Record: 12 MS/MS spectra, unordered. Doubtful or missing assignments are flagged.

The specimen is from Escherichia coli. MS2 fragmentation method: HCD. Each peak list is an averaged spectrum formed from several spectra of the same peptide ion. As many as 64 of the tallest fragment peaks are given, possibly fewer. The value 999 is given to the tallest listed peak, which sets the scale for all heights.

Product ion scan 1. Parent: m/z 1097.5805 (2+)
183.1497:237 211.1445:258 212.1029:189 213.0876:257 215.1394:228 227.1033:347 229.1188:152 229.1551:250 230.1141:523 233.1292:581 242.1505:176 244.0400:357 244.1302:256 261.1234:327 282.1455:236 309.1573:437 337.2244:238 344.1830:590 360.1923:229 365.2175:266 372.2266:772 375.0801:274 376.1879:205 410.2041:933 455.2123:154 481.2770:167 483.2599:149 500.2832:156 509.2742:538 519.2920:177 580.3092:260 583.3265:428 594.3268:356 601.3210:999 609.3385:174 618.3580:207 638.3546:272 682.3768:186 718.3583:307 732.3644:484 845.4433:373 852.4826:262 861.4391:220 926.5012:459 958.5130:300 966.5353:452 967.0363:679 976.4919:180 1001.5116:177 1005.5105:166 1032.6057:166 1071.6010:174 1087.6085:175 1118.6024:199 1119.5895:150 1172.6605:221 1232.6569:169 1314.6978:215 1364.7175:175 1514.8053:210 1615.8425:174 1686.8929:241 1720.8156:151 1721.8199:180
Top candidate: Q[Gln->pyro-Glu]GIQVATGDGILNLLSMQPAGK
Certainty: 90%
What each peak is: internal-ATG-H2O (212.1029), internal-ATG (230.1141), b3 (282.1455), y4 (372.2266), b4 (410.2041), a5 (481.2770), y5-NH3 (483.2599), y5 (500.2832), b5 (509.2742), b6 (580.3092), y7 (718.3583), b11-H2O (1005.5105)

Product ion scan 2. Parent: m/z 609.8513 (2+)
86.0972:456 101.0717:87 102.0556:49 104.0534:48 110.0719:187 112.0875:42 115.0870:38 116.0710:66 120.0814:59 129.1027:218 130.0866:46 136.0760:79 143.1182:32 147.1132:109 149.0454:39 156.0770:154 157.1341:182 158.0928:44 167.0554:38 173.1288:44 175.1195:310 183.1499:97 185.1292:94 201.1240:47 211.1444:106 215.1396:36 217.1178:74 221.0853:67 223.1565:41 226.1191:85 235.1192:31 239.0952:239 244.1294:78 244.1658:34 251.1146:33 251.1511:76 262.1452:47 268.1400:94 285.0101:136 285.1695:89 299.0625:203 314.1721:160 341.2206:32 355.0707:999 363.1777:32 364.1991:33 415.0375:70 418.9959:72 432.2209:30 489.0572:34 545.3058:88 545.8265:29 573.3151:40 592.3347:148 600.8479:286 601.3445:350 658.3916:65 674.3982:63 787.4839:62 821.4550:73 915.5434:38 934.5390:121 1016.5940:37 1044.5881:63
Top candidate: QRLYILQER
Certainty: 99%
What each peak is: immonium L/I (86.0972), a1 (101.0717), immonium E (102.0556), immonium R-NH3 (112.0875), immonium Y (136.0760), y1-NH3 (158.0928), y1 (175.1195), b2-NH3 (268.1400), b2 (285.1695), y3 (432.2209), y4 (545.3058), y8++ (545.8265), parent-H2O++ (600.8479), parent-NH3++ (601.3445), y5 (658.3916), b5 (674.3982), b6 (787.4839), y6 (821.4550), b7 (915.5434), y7 (934.5390), a8 (1016.5940), b8 (1044.5881)

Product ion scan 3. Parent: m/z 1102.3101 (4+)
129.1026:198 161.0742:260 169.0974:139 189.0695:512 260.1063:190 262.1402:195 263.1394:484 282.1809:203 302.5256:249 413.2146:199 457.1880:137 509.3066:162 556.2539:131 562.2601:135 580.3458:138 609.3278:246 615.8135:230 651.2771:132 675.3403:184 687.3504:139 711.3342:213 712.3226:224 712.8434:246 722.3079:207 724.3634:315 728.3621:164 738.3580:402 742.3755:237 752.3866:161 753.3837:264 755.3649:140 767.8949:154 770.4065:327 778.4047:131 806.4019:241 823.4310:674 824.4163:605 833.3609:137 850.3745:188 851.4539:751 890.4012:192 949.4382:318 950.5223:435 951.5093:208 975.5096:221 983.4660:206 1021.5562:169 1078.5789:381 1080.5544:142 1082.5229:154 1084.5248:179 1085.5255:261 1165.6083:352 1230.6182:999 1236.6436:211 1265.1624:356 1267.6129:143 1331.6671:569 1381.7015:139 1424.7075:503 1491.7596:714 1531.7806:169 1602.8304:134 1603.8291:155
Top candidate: Q[Gln->pyro-Glu]PTAVGFAEALNNKDKPEDAVLDVQGIATVTPAIVQAC[Carbamidomethyl]TQDK
Certainty: 90%
What each peak is: y1-H2O (129.1026), y2 (262.1402), internal-PAI (282.1809), internal-ALNN (413.2146), internal-PAIVQ (509.3066), internal-PAIVQA (580.3458), y11++ (615.8135), y5 (651.2771), y6 (722.3079), b8-NH3 (738.3580), b8 (755.3649), y7-NH3 (833.3609), y7 (850.3745), y8 (949.4382), y11 (1230.6182), y12 (1331.6671), b14 (1424.7075), y28++ (1491.7596), y14 (1531.7806), y15 (1602.8304), y30-H2O++ (1603.8291)

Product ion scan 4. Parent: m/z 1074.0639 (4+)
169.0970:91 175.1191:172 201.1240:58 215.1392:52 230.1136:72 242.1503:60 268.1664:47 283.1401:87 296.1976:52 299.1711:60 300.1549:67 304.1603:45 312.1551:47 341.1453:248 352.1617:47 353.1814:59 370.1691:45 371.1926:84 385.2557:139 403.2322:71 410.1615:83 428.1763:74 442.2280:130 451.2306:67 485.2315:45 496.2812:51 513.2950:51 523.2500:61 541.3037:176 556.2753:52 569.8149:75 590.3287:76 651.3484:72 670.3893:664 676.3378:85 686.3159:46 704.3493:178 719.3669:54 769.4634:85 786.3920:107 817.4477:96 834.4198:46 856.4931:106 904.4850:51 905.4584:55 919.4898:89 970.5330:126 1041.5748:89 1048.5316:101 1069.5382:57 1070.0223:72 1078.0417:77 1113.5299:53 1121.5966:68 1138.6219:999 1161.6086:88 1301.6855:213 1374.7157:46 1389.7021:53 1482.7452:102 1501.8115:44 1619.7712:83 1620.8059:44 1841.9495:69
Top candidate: QGEPLGLGHSILC[Carbamidomethyl]ARPAIGDNPFVVVLPDVVIDN[Deamidated]ASADPLR
Certainty: 50%
Other candidates: QGEPLGLGHSILC[Carbamidomethyl]ARPAIGDN[Deamidated]PFVVVLPDVVIDNASADPLR, probability 10%
Same sequence; the site is what is uncertain.
What each peak is (first sequence): y1 (175.1191), y3 (385.2557), b15-H2O++ (786.3920), b30+++ (1041.5748), parent-H2O++++ (1069.5382), b21-H2O++ (1070.0223), y14 (1482.7452)

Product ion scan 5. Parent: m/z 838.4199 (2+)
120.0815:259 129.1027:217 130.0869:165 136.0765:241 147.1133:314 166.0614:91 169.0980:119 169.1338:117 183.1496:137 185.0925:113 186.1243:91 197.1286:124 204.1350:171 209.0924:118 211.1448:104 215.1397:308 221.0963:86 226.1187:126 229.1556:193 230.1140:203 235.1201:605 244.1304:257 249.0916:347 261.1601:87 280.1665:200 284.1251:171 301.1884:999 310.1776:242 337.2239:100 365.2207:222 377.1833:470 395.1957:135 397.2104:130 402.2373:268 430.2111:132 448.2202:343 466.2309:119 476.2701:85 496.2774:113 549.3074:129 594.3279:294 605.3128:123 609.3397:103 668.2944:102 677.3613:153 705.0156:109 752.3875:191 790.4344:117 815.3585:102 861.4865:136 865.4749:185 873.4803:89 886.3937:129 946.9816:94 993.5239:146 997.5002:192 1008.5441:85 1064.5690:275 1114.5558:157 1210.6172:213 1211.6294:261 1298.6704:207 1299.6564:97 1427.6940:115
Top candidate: Q[Gln->pyro-Glu]PVSASDFALQFTPGK
Certainty: 99%
What each peak is: immonium F (120.0815), y1-H2O (129.1027), y1-NH3 (130.0869), y1 (147.1133), y2-H2O (186.1243), y2 (204.1350), b2 (209.0924), a3 (280.1665), y3 (301.1884), b4-H2O (377.1833), b4 (395.1957), y4 (402.2373), b5-H2O (448.2202), b5 (466.2309), y5 (549.3074), b7 (668.2944), y6 (677.3613), b8 (815.3585), y8 (861.4865), b9 (886.3937), y9 (1008.5441), y11 (1210.6172), y11 13C (1211.6294)

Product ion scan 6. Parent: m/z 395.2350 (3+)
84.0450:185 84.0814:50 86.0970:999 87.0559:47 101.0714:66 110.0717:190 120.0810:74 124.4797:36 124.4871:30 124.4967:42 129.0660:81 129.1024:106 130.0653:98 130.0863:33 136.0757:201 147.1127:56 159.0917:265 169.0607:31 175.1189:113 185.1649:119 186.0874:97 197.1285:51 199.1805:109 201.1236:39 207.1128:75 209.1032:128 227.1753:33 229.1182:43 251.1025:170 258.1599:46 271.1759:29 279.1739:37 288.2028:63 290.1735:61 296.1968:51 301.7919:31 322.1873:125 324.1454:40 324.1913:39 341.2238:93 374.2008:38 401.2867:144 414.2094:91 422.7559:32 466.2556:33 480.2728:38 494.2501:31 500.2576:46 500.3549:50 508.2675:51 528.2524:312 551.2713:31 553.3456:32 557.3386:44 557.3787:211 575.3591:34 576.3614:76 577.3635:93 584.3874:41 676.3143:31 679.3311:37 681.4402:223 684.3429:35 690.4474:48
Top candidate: RAGENVGVLLR
Certainty: 99%
What each peak is: immonium E-H2O (84.0450), immonium L/I (86.0970), immonium N (87.0559), y1 (175.1189), y2-NH3 (271.1759), y2 (288.2028), y3 (401.2867), b4 (414.2094), a5 (500.2576), y4 (500.3549), b5 (528.2524), y5 (557.3787), b7 (684.3429)

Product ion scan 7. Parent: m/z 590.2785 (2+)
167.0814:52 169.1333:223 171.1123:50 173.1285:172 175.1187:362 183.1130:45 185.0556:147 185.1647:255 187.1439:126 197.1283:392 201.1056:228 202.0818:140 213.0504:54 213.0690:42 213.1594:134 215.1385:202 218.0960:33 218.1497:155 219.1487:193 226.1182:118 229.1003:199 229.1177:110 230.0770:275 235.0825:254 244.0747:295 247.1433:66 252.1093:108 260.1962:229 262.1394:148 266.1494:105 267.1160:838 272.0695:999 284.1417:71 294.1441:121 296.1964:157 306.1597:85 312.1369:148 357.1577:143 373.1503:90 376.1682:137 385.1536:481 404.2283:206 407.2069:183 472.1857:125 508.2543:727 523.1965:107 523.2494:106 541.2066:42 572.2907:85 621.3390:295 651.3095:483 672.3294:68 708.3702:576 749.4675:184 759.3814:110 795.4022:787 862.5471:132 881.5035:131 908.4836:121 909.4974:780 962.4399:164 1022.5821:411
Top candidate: Q[Gln->pyro-Glu]C[Carbamidomethyl]LSSITTMR
Certainty: 99%
What each peak is: y1 (175.1187), a2 (244.0747), b2 (272.0695), y2 (306.1597), a3 (357.1577), b3 (385.1536), y3 (407.2069), b4 (472.1857), y4 (508.2543), b5-H2O (541.2066), y5 (621.3390), y6 (708.3702), y7 (795.4022), y8 (908.4836)

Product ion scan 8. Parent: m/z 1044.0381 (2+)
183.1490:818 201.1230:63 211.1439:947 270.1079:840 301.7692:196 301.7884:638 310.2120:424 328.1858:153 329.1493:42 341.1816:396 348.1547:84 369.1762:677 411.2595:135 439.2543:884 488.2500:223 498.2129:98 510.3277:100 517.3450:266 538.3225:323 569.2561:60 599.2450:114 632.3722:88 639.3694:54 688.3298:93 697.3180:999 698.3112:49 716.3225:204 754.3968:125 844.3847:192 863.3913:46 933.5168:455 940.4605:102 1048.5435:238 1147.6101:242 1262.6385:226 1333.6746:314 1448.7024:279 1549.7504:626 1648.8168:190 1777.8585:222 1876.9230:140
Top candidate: PIVEVTDADVDGMLDTLRK
Certainty: 99%
What each peak is: a2 (183.1490), internal-VT (201.1230), b2 (211.1439), b3 (310.2120), internal-VEV (328.1858), a4 (411.2595), b4 (439.2543), a5 (510.3277), y4 (517.3450), b5 (538.3225), y5 (632.3722), b6 (639.3694), b7 (754.3968), y8 (933.5168), b9 (940.4605), y9 (1048.5435), y10 (1147.6101), y11 (1262.6385), y12 (1333.6746), y13 (1448.7024), y14 (1549.7504), y15 (1648.8168), y16 (1777.8585), y17 (1876.9230)

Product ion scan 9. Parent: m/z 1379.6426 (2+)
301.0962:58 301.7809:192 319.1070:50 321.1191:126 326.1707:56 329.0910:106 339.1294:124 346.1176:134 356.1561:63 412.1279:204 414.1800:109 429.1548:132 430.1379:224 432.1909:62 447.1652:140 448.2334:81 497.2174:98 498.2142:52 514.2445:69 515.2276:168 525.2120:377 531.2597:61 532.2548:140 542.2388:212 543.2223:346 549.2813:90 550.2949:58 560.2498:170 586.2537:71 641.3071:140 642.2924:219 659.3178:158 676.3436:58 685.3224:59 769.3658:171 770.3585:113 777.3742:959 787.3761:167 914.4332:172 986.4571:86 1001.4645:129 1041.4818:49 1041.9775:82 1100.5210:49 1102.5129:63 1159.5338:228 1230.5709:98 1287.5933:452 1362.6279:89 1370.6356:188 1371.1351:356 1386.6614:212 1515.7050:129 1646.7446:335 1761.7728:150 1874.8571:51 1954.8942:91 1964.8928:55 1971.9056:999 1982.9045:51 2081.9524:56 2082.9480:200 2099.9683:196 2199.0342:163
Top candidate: QGC[Carbamidomethyl]TIVQPLDMEVGAGTSHPMTC[Carbamidomethyl]LR
Certainty: 99%
What each peak is: internal-GC[Carbamidomethyl]T-H2O (301.0962), internal-GC[Carbamidomethyl]T (319.1070), internal-PLD (326.1707), b3-NH3 (329.0910), b3 (346.1176), b4-H2O (429.1548), b4-NH3 (430.1379), internal-GC[Carbamidomethyl]TI (432.1909), b4 (447.1652), y3 (448.2334), y4-NH3 (532.2548), b5-H2O (542.2388), b5-NH3 (543.2223), y4 (549.2813), b5 (560.2498), internal-PLDME (586.2537), b6-H2O (641.3071), b6-NH3 (642.2924), b6 (659.3178), y13-NH3++ (685.3224), b7-H2O (769.3658), b7-H2O 13C (770.3585), y6 (777.3742), b7 (787.3761), y7 (914.4332), y18++ (986.4571), y8 (1001.4645), y19-H2O++ (1041.4818), y19-NH3++ (1041.9775), y9 (1102.5129), y10 (1159.5338), y11 (1230.5709), y12 (1287.5933), parent-H2O++ (1370.6356), parent-NH3++ (1371.1351), y13 (1386.6614), y14 (1515.7050), y15 (1646.7446), y16 (1761.7728), y17 (1874.8571), y18-NH3 (1954.8942), b19-NH3 (1964.8928), y18 (1971.9056), y19-H2O (2081.9524), y19-NH3 (2082.9480), y19 (2099.9683), y20 (2199.0342)

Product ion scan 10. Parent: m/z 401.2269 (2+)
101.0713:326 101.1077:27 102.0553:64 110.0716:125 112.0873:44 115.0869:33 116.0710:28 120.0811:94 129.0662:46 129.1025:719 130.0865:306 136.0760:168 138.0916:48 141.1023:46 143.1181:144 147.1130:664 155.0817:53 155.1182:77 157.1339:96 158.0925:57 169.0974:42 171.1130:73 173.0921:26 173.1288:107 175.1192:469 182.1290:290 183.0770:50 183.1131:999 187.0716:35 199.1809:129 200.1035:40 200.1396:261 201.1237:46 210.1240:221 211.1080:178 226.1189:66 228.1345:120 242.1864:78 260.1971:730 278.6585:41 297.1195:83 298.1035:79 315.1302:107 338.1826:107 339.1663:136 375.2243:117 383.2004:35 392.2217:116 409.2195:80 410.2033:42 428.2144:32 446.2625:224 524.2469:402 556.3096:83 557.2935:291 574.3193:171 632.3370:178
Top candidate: QVQADLK
Certainty: 99%
What each peak is: a1 (101.0713), immonium K (101.1077), y1-H2O (129.1025), y1-NH3 (130.0865), y1 (147.1130), internal-AD (187.0716), internal-QA (200.1035), a2 (200.1396), b2-H2O (210.1240), b2-NH3 (211.1080), b2 (228.1345), y2-H2O (242.1864), y2 (260.1971), y5-H2O++ (278.6585), internal-QAD (315.1302), b3-H2O (338.1826), b3-NH3 (339.1663), y3 (375.2243), parent-H2O++ (392.2217), b4-H2O (409.2195), b4-NH3 (410.2033), internal-QADL (428.2144), y4 (446.2625), b5-H2O (524.2469), y5-H2O (556.3096), y5-NH3 (557.2935), y5 (574.3193)

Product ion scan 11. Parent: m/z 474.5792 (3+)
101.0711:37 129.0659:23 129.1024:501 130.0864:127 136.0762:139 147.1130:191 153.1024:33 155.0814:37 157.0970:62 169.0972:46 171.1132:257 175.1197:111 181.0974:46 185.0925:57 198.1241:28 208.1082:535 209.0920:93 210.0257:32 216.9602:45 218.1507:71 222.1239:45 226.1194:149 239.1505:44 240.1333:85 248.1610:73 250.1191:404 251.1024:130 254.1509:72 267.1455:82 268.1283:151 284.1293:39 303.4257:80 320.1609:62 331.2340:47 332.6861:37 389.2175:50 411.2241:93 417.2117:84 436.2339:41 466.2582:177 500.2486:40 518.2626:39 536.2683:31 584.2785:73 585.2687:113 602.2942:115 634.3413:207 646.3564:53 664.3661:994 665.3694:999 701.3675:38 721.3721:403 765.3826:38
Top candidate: QKSGSNVSSSELAK
Certainty: 90%
What each peak is: a1 (101.0711), y1-H2O (129.1024), y1-NH3 (130.0864), y1 (147.1130), y2 (218.1507), b2-H2O (239.1505), b2-NH3 (240.1333), y3 (331.2340), b6-H2O (584.2785), b6-NH3 (585.2687), b6 (602.2942), y6 (634.3413), b7 (701.3675), y7 (721.3721)

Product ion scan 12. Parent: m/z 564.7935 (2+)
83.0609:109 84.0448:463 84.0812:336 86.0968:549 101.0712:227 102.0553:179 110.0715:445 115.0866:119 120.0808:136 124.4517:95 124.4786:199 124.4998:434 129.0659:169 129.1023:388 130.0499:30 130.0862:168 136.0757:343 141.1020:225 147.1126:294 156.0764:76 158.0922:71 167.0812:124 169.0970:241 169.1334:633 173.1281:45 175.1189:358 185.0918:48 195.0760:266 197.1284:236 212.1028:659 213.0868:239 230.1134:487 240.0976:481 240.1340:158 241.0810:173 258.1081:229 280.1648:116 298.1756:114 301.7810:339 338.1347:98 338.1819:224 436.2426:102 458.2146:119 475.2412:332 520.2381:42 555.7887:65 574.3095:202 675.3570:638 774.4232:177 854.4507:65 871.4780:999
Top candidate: QEPVTVHYR
Certainty: 99%
What each peak is: immonium E-H2O (84.0448), a1 (101.0712), immonium E (102.0553), immonium H (110.0715), immonium Y (136.0757), y1-NH3 (158.0922), internal-PV-CO (169.1334), y1 (175.1189), internal-PV (197.1284), a2 (230.1134), b2-H2O (240.0976), b2-NH3 (241.0810), b2 (258.1081), internal-PVT-H2O (280.1648), internal-PVT (298.1756), b3-NH3 (338.1347), y2 (338.1819), y7++ (436.2426), y3-NH3 (458.2146), y3 (475.2412), parent-H2O++ (555.7887), y4 (574.3095), y5 (675.3570), y6 (774.4232), y7-NH3 (854.4507), y7 (871.4780)